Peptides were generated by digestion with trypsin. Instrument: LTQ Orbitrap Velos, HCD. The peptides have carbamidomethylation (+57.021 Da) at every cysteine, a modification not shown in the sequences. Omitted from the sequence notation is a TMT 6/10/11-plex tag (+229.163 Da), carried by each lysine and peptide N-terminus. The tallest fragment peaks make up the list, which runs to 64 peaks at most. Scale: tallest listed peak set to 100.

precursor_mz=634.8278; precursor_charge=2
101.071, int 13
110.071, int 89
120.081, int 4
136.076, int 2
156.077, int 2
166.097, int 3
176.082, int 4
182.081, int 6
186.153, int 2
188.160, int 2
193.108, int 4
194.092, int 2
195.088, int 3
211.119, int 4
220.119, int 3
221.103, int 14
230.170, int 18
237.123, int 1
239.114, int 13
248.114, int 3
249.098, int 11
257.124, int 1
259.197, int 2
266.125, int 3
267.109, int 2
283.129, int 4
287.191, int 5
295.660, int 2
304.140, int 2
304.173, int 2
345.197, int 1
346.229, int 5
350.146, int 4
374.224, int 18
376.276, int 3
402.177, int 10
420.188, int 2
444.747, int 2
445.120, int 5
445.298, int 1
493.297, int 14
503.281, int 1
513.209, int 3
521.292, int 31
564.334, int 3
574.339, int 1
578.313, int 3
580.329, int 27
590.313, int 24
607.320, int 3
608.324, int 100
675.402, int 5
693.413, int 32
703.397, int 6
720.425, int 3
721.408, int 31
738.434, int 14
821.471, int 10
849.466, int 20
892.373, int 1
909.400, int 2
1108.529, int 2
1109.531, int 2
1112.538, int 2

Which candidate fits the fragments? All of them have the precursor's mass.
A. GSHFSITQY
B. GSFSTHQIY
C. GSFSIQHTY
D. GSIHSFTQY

GSFSIQHTY, labeled C. How many b and y ions match? 3 for A, 5 for B, 9 for C and 3 for D.

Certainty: 99%
Fragment annotation: 101.07 (imm. Q) | 110.07 (imm. H) | 120.08 (imm. F) | 136.08 (imm. Y) | 182.08 (y1) | 211.12 (int HT-CO) | 221.10 (int HT-H2O) | 230.17 (cleaved tag) | 239.11 (int HT) | 259.20 (a1) | 266.13 (int QH) | 283.13 (y2) | 287.19 (b1) | 346.23 (a2) | 374.22 (b2) | 402.18 (y3-H2O) | 420.19 (y3) | 493.30 (a3) | 503.28 (b3-H2O) | 521.29 (b3) | 580.33 (a4) | 590.31 (b4-H2O) | 608.32 (b4) | 693.41 (a5) | 703.40 (b5-H2O) | 721.41 (b5) | 821.47 (a6) | 849.47 (b6)